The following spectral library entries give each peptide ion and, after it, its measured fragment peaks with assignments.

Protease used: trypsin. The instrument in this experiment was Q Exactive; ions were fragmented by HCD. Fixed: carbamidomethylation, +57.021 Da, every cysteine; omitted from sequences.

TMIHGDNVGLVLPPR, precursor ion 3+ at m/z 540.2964
MZ:369.225 | h:100 | ion:y3;
MZ:482.310 | h:81 | ion:y4;
MZ:581.378 | h:63 | ion:y5;
MZ:925.421 | h:59 | ion:b9;
MZ:1038.504 | h:33 | ion:b10;
MZ:175.119 | h:30 | ion:y1;
MZ:769.333 | h:29 | ion:b7;
MZ:751.484 | h:24 | ion:y7;
MZ:110.072 | h:18 | ion:immonium H;
MZ:420.706 | h:16;
MZ:169.134 | h:16;
MZ:185.165 | h:15 | ion:internal LV-CO;
MZ:352.198 | h:15 | ion:y3-NH3;
MZ:694.459 | h:15 | ion:y6;
MZ:136.076 | h:12;
MZ:331.144 | h:12;
MZ:749.395 | h:12;
MZ:120.081 | h:12;
MZ:272.172 | h:12 | ion:y2;
MZ:185.116 | h:12 | ion:y3 2+;
MZ:868.403 | h:11 | ion:b8;
MZ:213.160 | h:10 | ion:internal LV;
MZ:159.092 | h:10;
MZ:439.727 | h:9;
MZ:1010.508 | h:9 | ion:a10;
MZ:1137.580 | h:9 | ion:b11;
MZ:636.309 | h:9;
MZ:218.060 | h:9;
MZ:351.212 | h:9 | ion:y3-H2O;
MZ:129.103 | h:8;
MZ:143.118 | h:8;
MZ:147.113 | h:8;
MZ:483.240 | h:7 | ion:b4;
MZ:173.092 | h:7;
MZ:197.129 | h:7;
MZ:201.123 | h:6;
MZ:130.087 | h:6;
MZ:173.129 | h:6;
MZ:682.331 | h:6;
MZ:908.399 | h:6 | ion:b9-NH3
Certainty: very high